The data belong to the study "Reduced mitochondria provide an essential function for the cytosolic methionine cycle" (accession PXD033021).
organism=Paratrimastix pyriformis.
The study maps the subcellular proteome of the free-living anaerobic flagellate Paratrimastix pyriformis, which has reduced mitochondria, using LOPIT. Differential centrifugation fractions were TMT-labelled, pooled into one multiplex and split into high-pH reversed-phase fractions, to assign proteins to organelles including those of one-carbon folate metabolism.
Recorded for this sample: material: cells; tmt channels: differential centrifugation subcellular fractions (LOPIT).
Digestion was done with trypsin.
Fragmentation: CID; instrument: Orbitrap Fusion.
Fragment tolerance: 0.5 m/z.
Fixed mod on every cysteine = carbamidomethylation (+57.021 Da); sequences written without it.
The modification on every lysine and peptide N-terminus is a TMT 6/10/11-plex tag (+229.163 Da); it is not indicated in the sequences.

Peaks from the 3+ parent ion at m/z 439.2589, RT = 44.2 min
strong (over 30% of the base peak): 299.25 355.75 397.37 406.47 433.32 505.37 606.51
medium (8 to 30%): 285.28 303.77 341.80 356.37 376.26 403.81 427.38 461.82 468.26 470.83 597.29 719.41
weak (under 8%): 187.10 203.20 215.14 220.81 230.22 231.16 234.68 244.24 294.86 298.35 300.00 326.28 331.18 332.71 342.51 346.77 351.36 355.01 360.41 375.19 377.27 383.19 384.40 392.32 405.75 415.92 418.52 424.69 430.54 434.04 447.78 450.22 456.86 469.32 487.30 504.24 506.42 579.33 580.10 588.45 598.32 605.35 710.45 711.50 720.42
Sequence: THELTEK
Match confidence: 0.99
Other candidates: none found
Elemental formula: C52[13C]8H100N12[15N]2O18
Calculated mass: 1314.7549 Da
Precursor mass error: -0.0 ppm
Intensity explained: 80%
Backbone bonds with an ion: 5 of 6
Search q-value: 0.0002
Taxon: Paratrimastix pyriformis
Precursor neutral mass: 1314.755 Da
Order taken from the database: T1-H2
Matched peaks: 234.68 [b2++], 299.25 [b3++], 303.77 [y3++], 355.75 [b4++], 360.41 [y4++], 376.26 [y1], 377.27 [y1 isotope], 397.37 [b5-H2O++], 406.47 [b5++], 424.69 [y5++], 433.32 [p-H2O+++], 461.82 [b6-H2O++], 468.26 [b2], 469.32 [b2 isotope], 470.83 [b6++], 487.30 [y2-H2O], 505.37 [y2], 506.42 [y2 isotope], 597.29 [b3], 598.32 [b3 isotope], 606.51 [y3], 710.45 [b4], 711.50 [b4 isotope], 719.41 [y4], 720.42 [y4 isotope]